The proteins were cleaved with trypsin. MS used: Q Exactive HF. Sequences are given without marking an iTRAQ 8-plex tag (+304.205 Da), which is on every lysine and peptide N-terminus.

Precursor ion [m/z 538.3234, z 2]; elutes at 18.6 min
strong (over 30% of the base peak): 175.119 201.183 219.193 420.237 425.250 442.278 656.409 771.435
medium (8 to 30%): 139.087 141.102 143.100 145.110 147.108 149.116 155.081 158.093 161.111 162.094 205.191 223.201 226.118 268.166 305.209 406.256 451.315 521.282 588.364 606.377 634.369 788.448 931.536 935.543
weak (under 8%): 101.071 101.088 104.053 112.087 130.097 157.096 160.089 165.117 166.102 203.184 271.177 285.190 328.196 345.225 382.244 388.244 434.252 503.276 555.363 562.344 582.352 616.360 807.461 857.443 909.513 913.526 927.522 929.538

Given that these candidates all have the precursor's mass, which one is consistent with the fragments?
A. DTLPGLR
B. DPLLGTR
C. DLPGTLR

(A)
Matched ions (b and y): 9 for A, 3 for B and 4 for C.

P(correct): 99%
Peaks accounted for:
112.087	immonium R-NH3
155.081	internal PG
158.093	y1-NH3
175.119	y1
268.166	internal LPG
271.177	y2-NH3
328.196	y3-NH3
345.225	y3
420.237	b1
425.250	y4-NH3
442.278	y4
503.276	b2-H2O
521.282	b2
555.363	y5
606.377	a3
616.360	b3-H2O
634.369	b3
656.409	y6
788.448	b5